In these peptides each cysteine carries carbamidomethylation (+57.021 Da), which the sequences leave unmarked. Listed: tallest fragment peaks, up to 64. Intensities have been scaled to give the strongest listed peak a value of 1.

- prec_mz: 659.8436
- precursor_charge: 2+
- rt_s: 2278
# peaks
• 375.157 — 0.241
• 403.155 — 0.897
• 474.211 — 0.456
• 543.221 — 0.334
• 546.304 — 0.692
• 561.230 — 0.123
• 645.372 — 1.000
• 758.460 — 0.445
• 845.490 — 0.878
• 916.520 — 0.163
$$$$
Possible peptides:
* [Gln->pyro-Glu]-QQYASIVASVNR (90%)
PTMs: cyclisation to pyroglutamate on the N-terminus; Molecular formula: C57H91N17O19; Monoisotopic mass: 1317.6677 Da; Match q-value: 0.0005; Neutral mass: 1317.673 Da; Residues whose order the peaks leave open: Q1-Y3, A8-R12
Peak assignments:
y5: 546.304
y6: 645.372
y7: 758.460
y8: 845.490
y9: 916.520
b3: 403.155
b4: 474.211
b5: 561.230
b5-H2O: 543.221

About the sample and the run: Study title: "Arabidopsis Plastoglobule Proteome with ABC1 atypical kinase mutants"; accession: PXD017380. Material from Arabidopsis thaliana was analysed. The sample: strain: Col-0; time: 2.5 weeks growth; medium: soil, 16 hour photoperiod. Proteins were digested with trypsin. MS instrument: Q Exactive.